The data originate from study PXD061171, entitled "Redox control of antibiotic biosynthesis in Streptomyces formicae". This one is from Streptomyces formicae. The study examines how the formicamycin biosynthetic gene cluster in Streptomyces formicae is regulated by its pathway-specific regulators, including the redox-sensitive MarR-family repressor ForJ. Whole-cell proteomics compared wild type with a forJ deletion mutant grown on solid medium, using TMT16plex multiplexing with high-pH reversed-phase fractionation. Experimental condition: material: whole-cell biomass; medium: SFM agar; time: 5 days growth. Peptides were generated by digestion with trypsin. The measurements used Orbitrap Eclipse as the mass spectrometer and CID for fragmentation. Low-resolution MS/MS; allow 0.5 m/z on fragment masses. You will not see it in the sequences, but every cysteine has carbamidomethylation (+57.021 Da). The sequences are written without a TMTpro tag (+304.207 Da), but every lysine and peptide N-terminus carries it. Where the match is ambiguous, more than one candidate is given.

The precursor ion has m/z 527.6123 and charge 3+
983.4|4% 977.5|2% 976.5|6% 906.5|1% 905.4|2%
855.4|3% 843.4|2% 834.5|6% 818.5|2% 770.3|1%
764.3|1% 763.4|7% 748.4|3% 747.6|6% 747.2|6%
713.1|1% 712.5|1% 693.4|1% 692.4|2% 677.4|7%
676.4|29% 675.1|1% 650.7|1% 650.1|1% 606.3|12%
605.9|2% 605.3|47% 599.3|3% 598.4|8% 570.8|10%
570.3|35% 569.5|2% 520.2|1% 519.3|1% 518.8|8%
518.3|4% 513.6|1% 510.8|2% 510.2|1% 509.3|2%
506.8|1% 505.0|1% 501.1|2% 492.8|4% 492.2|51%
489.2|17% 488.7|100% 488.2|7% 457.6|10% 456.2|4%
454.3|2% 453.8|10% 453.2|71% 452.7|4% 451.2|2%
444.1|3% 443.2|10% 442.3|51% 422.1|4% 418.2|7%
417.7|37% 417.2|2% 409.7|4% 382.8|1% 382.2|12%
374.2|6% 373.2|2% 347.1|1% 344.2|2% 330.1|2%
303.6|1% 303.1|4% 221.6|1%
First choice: EEEAAAAYPLGR - 99%
PTMs: only the fixed ones; Theoretical neutral mass: 1579.8167 Da; Precursor mass error: -1.0 ppm; Explained intensity: 60%; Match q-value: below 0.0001; Measured neutral mass: 1579.815 Da
What each peak is:
ion	m/z
y7²⁺	374.2
b4²⁺	382.2
y8²⁺	409.7
y4	442.3
y4 M+1	443.2
b6²⁺	453.2
b7²⁺	488.7
b8²⁺	570.3
y5	605.3
y6	676.4
y6 M+1	677.4
y7	747.6
y7 M+1	748.4
b4	763.4
b4 M+1	764.3
y8	818.5
b5	834.5
b7	976.5
b7 M+1	977.5